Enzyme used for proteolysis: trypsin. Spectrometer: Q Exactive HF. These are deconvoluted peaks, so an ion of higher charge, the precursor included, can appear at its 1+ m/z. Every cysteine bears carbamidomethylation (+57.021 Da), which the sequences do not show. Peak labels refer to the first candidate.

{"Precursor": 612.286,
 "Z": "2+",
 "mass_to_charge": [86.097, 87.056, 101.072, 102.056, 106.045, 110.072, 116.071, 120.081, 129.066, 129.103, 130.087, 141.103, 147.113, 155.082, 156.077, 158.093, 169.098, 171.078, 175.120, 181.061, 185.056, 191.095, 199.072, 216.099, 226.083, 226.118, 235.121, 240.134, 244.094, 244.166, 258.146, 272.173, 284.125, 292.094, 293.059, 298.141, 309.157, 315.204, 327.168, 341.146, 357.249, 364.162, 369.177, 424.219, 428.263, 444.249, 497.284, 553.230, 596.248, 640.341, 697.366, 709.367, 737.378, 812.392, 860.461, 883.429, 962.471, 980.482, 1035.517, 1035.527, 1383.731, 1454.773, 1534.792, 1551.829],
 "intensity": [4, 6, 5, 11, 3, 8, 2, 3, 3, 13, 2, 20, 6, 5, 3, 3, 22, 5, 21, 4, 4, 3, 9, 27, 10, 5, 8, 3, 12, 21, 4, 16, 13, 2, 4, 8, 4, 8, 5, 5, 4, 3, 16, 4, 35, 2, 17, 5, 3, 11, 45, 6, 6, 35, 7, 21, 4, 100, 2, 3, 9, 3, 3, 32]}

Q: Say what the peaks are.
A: y1 +R at 175.120; y4 +GPV at 428.263; y6 +PD at 640.341; y7 +G at 697.366; y8 +D at 812.392; y9 +A at 883.429; y10 +P at 980.482; b2 +NE at 244.094; b3 +P at 341.146; y1-NH3 at 158.093; y10-H2O at 962.471; b2-H2O at 226.083; a1 at 87.056; a2 at 216.099; internal PA-CO at 141.103; internal GP at 155.082; internal PA at 169.098; internal PAD at 284.125; internal EPA at 298.141; internal DGPV at 369.177; internal PADGPD at 553.230; imm E at 102.056

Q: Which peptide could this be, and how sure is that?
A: NEPADGPDGPVR (near certain)

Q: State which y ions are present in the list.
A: y1, y4, y6, y7, y8, y9 and y10.